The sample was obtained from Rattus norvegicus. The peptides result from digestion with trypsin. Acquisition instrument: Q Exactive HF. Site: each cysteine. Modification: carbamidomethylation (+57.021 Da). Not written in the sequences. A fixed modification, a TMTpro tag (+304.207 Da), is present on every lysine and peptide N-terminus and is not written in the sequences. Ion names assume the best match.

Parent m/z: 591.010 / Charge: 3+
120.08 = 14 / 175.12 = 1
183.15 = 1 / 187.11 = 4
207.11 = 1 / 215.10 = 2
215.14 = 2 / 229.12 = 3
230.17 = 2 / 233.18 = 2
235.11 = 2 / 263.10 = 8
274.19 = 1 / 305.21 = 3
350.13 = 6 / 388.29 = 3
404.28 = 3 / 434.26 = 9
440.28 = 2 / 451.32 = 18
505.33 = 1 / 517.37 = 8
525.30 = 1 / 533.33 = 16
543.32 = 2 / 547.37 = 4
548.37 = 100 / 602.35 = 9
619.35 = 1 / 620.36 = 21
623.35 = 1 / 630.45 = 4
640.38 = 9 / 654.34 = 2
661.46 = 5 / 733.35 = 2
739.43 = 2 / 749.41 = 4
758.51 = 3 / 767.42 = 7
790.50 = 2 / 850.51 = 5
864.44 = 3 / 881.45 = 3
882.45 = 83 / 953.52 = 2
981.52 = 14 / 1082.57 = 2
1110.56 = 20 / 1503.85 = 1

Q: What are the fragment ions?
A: y(2) = 548.37 | b(5) = 882.45 | b(3) = 620.36 | b(7) = 1110.56 | y(1) = 451.32 | b(2) = 533.33 | b(6) = 981.52 | immonium F = 120.08 | b(3)-H2O = 602.35 | b(1) = 434.26 | int. FD = 263.10 | b(4) = 767.42 | int. SFD = 350.13 | y(3) = 661.46 | b(4)-H2O = 749.41 | int. VS = 187.11 | tag ion = 305.21 | b(5)-H2O = 864.44 | int. VE = 229.12 | a(7) = 1082.57 | y(4) = 790.50 | a(4) = 739.43 | int. SF = 235.11 | int. DV = 215.10 | a(6) = 953.52 | a(2) = 505.33 | int. SF-CO = 207.11

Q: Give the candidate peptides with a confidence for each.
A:
1. EVSFDVELPK | 99%

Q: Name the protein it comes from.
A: Inter-alpha-trypsin inhibitor heavy chain H3 (Itih3, Q63416), residues 76 to 85.

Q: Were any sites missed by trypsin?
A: No missed cleavages.